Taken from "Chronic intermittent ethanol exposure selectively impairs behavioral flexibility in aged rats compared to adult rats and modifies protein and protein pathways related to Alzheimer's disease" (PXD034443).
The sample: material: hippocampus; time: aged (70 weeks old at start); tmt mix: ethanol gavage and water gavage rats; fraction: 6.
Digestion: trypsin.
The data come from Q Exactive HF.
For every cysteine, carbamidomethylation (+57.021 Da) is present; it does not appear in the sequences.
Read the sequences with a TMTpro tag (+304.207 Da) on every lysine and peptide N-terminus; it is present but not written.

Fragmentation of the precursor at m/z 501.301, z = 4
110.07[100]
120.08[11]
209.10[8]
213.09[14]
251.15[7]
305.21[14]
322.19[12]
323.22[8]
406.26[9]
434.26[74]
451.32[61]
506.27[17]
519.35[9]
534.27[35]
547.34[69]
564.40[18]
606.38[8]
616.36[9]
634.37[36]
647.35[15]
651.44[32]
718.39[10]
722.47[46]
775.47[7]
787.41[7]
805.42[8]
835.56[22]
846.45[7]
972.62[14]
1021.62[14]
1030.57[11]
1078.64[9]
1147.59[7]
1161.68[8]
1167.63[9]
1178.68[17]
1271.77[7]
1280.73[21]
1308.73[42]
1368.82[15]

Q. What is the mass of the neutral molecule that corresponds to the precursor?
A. 2001.175 Da [(m/z − 1.00728) × 4].

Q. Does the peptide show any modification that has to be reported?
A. No, there is none to report.

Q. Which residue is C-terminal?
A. Residue: lysine (K).

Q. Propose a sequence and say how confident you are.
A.
#1 ELSPDIAHLASLK: 0.99

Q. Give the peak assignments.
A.
451.32,y1
564.40,y2
651.44,y3
722.47,y4
835.56,y5
972.62,y6
1271.77,y9
1368.82,y10
434.26,b1
547.34,b2
634.37,b3
846.45,b5
1030.57,b7
1167.63,b8
616.36,b3-H2O
406.26,a1
519.35,a2
606.38,a3
209.10,int(AH)
213.09,int(PD)
251.15,int(HL)
322.19,int(IAH)
534.27,int(PDIAH)
647.35,int(PDIAHL)
110.07,Imm-H
305.21,whole tag

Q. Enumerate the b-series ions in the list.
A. b1, b2, b3, b5, b7 and b8.